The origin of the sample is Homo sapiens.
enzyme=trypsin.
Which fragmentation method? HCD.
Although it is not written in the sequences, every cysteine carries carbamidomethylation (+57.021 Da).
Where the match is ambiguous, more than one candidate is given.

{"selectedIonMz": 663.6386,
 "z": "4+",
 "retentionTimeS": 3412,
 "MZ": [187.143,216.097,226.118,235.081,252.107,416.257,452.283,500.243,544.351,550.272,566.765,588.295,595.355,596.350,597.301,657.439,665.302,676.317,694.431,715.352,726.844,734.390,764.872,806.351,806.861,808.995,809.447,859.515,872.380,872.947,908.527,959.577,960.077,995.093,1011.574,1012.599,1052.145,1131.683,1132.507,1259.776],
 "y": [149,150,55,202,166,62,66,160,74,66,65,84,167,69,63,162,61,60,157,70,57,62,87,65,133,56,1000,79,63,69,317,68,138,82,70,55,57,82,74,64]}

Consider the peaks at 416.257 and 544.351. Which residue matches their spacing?
The two peaks differ by 128.094; this matches lysine (K), residue mass 128.095.

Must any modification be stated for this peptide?
No, none.

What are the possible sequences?
NHNALLASLTTQKKVEFVLKQLR
Confidence: very high, 99%
Lower-ranked matches: none

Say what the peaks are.
235.081 [b2-NH3+], 252.107 [b2+], 416.257 [y3+], 452.283 [y7++], 544.351 [y4+], 550.272 [b5+], 657.439 [y5+], 694.431 [y11++], 734.390 [b7+], 808.995 [y13++], 859.515 [y14++], 959.577 [y16++], 960.077 [y16++ iso1], 995.093 [y17++], 1131.683 [y9+], 1259.776 [y10+]

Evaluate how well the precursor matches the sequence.
m/z calculated: 663.6393. Resulting error: -1.1 ppm.

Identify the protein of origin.
Attractin (ATRN, O75882), residues 818 to 840.

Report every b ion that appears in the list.
b2, b5 and b7.